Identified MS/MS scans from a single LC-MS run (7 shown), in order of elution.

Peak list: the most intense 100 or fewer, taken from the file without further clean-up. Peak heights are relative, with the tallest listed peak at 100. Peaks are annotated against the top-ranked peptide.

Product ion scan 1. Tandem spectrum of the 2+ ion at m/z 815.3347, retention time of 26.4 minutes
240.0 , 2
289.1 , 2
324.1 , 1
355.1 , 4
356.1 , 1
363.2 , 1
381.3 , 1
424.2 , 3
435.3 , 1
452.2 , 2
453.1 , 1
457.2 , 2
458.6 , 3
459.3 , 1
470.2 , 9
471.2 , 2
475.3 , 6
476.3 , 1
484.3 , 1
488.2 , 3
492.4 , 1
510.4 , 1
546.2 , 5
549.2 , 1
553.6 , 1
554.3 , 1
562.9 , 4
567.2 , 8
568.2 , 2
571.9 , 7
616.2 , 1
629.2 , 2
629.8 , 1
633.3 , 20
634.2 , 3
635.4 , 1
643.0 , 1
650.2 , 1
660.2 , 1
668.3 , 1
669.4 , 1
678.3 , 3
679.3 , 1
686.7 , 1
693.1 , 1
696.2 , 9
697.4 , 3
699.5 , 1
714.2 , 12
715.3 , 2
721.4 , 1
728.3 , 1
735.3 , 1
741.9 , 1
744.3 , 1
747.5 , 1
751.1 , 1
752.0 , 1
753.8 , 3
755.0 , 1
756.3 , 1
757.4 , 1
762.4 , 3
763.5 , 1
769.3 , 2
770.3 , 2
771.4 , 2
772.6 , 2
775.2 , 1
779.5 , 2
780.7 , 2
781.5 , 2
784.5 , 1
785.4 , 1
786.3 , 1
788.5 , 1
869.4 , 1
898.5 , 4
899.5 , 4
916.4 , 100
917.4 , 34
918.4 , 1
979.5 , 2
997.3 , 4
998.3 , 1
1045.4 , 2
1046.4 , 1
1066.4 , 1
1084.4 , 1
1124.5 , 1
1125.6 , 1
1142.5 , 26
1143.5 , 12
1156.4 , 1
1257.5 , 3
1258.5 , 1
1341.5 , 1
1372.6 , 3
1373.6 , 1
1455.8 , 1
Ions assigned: 355.1 b3-H2O, 458.6 y9++, 470.2 b4-H2O, 475.3 y4, 476.3 y4 M+1, 488.2 b4, 546.2 y5, 562.9 y11-H2O++, 567.2 b5-H2O, 571.9 y11++, 633.3 y6, 634.2 y6 M+1, 696.2 b6-H2O, 697.4 b6-H2O M+1, 714.2 b6, 715.3 b6 M+1, 762.4 y7, 763.5 y7 M+1, 898.5 y9-H2O, 916.4 y9, 917.4 y9 M+1, 997.3 b9, 998.3 b9 M+1, 1045.4 y10, 1046.4 y10 M+1, 1142.5 y11, 1143.5 y11 M+1, 1257.5 y12, 1258.5 y12 M+1, 1372.6 y13, 1373.6 y13 M+1
First choice: EQDDPEPGESAGENR (confidence 0.99)
Measured neutral mass: 1628.655 Da; Order taken from the database: E1-Q2, P7-G8, G12-R15

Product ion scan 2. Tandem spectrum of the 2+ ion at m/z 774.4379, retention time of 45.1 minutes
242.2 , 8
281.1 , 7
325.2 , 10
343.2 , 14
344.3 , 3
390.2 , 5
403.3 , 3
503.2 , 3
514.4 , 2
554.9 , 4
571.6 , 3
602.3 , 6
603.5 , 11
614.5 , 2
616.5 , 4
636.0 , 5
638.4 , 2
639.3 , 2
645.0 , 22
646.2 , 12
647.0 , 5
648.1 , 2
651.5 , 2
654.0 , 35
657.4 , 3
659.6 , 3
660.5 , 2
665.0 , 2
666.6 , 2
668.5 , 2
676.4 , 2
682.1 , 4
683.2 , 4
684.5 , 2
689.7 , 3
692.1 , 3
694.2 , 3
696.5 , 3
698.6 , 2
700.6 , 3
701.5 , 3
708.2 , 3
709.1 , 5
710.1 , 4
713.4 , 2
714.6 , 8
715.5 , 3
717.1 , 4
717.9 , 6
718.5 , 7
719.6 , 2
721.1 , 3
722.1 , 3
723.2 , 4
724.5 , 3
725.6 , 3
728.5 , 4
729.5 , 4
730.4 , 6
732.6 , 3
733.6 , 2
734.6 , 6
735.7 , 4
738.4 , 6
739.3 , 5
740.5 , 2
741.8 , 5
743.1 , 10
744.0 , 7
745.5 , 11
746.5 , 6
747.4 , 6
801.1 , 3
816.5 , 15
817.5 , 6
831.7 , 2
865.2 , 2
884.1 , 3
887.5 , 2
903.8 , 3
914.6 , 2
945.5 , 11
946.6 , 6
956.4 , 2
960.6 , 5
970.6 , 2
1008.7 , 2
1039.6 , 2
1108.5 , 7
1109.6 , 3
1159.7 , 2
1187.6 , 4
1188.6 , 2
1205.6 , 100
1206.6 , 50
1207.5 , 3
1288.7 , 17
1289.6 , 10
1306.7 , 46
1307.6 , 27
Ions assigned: 242.2 b2, 325.2 b3-H2O, 343.2 b3, 390.2 y4, 503.2 y5, 603.5 b5 or y11++, 616.5 y6, 645.0 y12-H2O++, 654.0 y12++, 745.5 y7, 746.5 y7 M+1, 816.5 y8, 817.5 y8 M+1, 945.5 y9, 946.6 y9 M+1, 1108.5 y10, 1109.6 y10 M+1, 1187.6 y11-H2O, 1205.6 y11, 1206.6 y11 M+1, 1288.7 y12-H2O, 1306.7 y12, 1307.6 y12 M+1
First choice: LKTPYEAELIATAK (confidence 0.99)
Protein's organism: Trypanosoma cruzi; Measured neutral mass: 1546.861 Da; Order taken from the database: L1-K2, A11-K14

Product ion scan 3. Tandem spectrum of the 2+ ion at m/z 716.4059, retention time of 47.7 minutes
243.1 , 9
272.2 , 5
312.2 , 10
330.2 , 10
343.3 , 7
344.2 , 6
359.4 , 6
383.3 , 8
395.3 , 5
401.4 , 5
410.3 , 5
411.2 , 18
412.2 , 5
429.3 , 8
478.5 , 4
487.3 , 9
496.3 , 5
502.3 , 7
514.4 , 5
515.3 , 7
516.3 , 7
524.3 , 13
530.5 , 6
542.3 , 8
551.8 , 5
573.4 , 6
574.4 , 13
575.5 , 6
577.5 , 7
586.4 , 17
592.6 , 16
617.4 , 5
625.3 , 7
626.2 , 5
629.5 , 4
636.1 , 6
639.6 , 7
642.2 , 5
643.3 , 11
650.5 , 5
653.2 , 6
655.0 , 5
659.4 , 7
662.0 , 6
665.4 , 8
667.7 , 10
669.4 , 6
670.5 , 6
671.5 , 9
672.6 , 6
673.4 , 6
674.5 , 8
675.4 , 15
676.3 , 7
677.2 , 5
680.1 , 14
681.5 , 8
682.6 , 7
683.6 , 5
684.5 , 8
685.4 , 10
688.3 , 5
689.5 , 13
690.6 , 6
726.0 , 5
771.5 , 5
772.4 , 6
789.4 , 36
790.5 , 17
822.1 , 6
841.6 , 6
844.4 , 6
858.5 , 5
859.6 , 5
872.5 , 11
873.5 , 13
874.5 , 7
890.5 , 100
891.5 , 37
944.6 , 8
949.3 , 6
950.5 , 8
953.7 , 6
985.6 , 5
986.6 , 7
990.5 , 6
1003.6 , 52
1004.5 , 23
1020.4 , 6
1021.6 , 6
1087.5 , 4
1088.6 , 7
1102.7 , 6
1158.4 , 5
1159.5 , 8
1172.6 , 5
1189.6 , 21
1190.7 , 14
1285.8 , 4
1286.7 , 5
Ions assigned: 243.1 b2, 312.2 b3-H2O, 330.2 b3, 411.2 b4-H2O, 429.3 b4, 487.3 y4, 502.3 y9++, 514.4 a5, 524.3 b5-H2O, 542.3 b5, 551.8 y10++, 574.4 y5, 575.5 y5 M+1, 586.4 y11-H2O++, 625.3 b6-H2O, 643.3 b6, 675.4 y6, 676.3 y6 M+1, 771.5 y7-H2O, 772.4 y7-NH3, 789.4 y7, 790.5 y7 M+1, 858.5 b8, 872.5 y8-H2O, 873.5 y8-NH3, 874.5 y8-NH3 M+1, 890.5 y8, 891.5 y8 M+1, 985.6 y9-H2O, 986.6 y9-NH3, 1003.6 y9, 1004.5 y9 M+1, 1102.7 y10, 1172.6 b11, 1189.6 y11, 1190.7 y11 M+1, 1285.8 b12
First choice: LESVITNTSQVLK (confidence 0.99)
Protein's organism: Trypanosoma cruzi; Measured neutral mass: 1430.797 Da; Order taken from the database: L1-E2, Q10-V11

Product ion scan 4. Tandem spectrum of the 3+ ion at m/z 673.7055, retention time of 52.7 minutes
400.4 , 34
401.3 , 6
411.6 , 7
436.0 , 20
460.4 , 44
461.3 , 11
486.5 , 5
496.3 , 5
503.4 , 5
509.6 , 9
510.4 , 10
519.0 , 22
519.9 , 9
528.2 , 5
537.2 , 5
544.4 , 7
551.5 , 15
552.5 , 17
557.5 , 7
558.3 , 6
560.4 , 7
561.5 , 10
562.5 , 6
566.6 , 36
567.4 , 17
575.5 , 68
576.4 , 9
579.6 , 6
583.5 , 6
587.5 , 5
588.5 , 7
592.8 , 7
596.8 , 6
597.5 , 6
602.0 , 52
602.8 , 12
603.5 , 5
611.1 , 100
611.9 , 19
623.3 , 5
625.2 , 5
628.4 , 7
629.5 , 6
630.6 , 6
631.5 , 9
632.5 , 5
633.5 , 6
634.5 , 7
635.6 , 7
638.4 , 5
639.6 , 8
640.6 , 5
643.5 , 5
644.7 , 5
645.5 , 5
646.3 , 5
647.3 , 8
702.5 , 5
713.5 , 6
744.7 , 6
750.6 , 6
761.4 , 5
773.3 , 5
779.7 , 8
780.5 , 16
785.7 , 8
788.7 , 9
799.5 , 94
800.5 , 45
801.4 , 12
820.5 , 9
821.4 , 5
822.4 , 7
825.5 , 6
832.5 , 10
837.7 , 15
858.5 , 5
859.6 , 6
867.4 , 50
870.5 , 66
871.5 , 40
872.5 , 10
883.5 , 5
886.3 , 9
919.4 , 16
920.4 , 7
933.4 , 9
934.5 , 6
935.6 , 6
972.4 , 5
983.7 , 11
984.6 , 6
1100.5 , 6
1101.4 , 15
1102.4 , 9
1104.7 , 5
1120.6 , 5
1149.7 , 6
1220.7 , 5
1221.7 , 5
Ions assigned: 400.4 y9++, 436.0 y10++, 519.0 b9++, 560.4 y6, 566.6 b10-H2O++, 575.5 b10++, 587.5 b5, 602.0 b11-H2O++, 611.1 b11++, 631.5 y7, 643.5 y14++, 702.5 y8, 799.5 y9, 800.5 y9 M+1, 870.5 y10, 871.5 y10 M+1, 935.6 b8, 983.7 y11, 984.6 y11 M+1, 1149.7 b10, 1220.7 b11, 1221.7 b11 M+1
First choice: GRPYLFSNTIAPAAVGGSLK (confidence 0.99)
Protein's organism: Trypanosoma cruzi; Measured neutral mass: 2018.095 Da; Order taken from the database: G1-L5, S7-N8, V15-K20

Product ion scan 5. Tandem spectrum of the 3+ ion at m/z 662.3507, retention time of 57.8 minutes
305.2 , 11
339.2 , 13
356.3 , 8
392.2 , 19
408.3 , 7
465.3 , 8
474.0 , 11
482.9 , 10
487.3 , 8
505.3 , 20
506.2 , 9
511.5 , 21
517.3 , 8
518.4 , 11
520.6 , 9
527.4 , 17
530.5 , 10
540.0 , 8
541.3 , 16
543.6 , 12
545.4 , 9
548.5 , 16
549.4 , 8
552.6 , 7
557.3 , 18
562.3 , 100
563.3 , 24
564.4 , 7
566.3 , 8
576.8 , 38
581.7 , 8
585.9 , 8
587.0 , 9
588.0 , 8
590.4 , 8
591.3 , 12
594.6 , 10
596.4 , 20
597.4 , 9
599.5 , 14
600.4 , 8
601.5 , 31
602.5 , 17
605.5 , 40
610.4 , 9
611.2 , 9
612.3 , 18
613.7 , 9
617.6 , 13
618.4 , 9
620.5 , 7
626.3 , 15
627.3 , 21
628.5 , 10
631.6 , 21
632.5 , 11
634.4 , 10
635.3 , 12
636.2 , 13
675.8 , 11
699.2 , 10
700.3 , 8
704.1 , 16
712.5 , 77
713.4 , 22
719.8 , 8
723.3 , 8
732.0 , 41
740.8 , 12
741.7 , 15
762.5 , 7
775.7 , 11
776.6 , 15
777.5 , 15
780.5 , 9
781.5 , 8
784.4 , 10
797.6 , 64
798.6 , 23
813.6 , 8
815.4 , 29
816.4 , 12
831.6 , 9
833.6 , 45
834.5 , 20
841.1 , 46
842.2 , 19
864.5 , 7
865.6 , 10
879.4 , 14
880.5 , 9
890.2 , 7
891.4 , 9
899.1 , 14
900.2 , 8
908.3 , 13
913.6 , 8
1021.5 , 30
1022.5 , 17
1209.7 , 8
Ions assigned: 305.2 y3, 392.2 y4, 482.9 y10++, 505.3 y5, 506.2 y5 M+1, 511.5 b10++, 518.4 y11++, 562.3 y6, 563.3 y6 M+1, 576.8 b11++ or y17+++, 601.5 y13-H2O++, 605.5 b12++, 610.4 y13++, 635.3 b6-H2O, 712.5 b14++, 732.0 b15-H2O++, 740.8 b15++, 797.6 b16++, 833.6 y9, 834.5 y9 M+1, 841.1 b17++, 864.5 y17++, 879.4 b8, 880.5 b8 M+1, 891.4 b18++, 908.3 y18++, 1021.5 b10, 1022.5 b10 M+1, 1209.7 b12
First choice: AVSEEHLIAAMGLTGLSTGK (confidence 0.99)
Protein's organism: Trypanosoma cruzi; Measured neutral mass: 1984.030 Da; Order taken from the database: A1-V2, E4-L7, L13-T14, G19-K20

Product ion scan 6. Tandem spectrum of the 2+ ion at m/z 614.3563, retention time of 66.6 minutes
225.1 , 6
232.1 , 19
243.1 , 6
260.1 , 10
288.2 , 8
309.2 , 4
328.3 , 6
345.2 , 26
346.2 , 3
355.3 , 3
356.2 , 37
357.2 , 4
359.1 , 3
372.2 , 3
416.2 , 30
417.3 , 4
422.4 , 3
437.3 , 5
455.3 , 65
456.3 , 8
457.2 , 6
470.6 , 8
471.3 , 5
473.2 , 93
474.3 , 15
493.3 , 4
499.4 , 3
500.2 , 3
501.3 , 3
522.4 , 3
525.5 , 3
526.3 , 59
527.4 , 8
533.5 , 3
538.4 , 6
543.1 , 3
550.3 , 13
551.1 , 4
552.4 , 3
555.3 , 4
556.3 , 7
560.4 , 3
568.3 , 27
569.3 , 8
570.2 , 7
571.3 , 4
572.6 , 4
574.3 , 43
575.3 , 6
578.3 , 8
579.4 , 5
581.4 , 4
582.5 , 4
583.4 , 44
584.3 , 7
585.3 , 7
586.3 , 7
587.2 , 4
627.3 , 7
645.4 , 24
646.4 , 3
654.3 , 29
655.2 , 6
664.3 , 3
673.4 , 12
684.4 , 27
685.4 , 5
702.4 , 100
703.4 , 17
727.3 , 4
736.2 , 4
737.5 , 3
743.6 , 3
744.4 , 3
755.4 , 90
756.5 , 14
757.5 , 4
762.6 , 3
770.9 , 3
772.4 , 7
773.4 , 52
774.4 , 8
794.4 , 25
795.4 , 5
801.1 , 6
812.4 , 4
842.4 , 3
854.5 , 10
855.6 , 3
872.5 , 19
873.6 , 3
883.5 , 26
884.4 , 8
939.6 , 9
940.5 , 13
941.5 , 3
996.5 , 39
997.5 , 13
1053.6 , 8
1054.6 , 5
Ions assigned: 225.1 b2-H2O, 232.1 y2, 243.1 b2, 345.2 y3, 356.2 b3, 357.2 b3 M+1, 416.2 y4, 417.3 y4 M+1, 437.3 b4-H2O, 455.3 b4, 473.2 y5, 474.3 y5 M+1, 526.3 b5, 527.4 b5 M+1, 550.3 y12++, 556.3 y6-H2O, 574.3 y6, 575.3 y6 M+1, 583.4 b6, 584.3 b6 M+1, 627.3 y7-H2O, 645.4 y7, 646.4 y7 M+1, 654.3 b7, 655.2 b7 M+1, 684.4 y8-H2O, 702.4 y8, 703.4 y8 M+1, 737.5 b8-H2O, 755.4 b8, 756.5 b8 M+1, 773.4 y9, 774.4 y9 M+1, 794.4 b9-H2O, 795.4 b9-H2O M+1, 812.4 b9, 854.5 y10-H2O, 855.6 y10-H2O M+1, 872.5 y10, 873.6 y10 M+1, 883.5 b10, 884.4 b10 M+1, 996.5 b11, 997.5 b11 M+1, 1053.6 b12, 1054.6 b12 M+1
First choice: (+42.01)-SLIVAGATGAIGR (confidence 0.99)
Protein's organism: Trypanosoma cruzi; Measured neutral mass: 1226.698 Da; Order taken from the database: none

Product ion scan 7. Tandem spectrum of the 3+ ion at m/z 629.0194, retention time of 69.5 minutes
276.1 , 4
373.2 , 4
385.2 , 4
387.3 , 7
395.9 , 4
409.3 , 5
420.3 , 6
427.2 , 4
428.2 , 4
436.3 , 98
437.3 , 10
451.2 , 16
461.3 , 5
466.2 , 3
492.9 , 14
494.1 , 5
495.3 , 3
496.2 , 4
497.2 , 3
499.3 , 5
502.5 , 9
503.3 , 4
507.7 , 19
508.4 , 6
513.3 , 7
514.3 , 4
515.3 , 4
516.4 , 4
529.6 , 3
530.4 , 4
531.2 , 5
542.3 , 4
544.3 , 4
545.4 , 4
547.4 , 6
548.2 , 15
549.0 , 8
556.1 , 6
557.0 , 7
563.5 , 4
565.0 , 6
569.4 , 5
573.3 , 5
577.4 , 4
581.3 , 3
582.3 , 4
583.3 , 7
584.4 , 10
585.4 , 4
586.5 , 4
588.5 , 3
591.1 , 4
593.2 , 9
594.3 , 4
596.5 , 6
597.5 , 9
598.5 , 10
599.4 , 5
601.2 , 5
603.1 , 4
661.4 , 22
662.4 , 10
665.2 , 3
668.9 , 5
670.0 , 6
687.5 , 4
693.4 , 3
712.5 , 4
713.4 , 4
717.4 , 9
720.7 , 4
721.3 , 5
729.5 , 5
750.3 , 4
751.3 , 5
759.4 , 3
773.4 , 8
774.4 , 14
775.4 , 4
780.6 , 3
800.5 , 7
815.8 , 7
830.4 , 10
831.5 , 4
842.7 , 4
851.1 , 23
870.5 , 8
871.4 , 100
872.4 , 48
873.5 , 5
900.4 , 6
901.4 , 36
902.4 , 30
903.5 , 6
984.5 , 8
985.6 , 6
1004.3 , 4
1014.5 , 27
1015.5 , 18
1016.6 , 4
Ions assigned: 276.1 y2, 385.2 b4, 436.3 y8++, 451.2 b8++, 492.9 y9++, 507.7 b9++, 513.3 b5, 548.2 y5, 661.4 y6, 662.4 y6 M+1, 773.4 b7, 774.4 y7, 775.4 y7 M+1, 851.1 y15++, 871.4 y8, 872.4 y8 M+1, 901.4 b8, 984.5 y9, 985.6 y9 M+1, 1014.5 b9, 1015.5 b9 M+1
First choice: AIAEQLFQLPLIQSGEK (confidence 0.99)
Protein's organism: Trypanosoma cruzi; Measured neutral mass: 1884.036 Da; Order taken from the database: A1-I2, A3-E4, L6-F7, Q13-G15, E16-K17

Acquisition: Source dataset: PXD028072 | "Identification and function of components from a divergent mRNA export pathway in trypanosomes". The sample analysed here came from Trypanosoma cruzi Dm28c. The study looks for protein interactors of the mRNA export factors TcSub2 and TceIF4AIII in Trypanosoma cruzi, to find new parts of the trypanosome mRNA maturation and export machinery. Each bait purification is paired with a wild-type control purification. Proteolytic enzyme: trypsin. Data acquired on LTQ Orbitrap XL ETD. The fragment scans are low resolution (about ±0.5 m/z).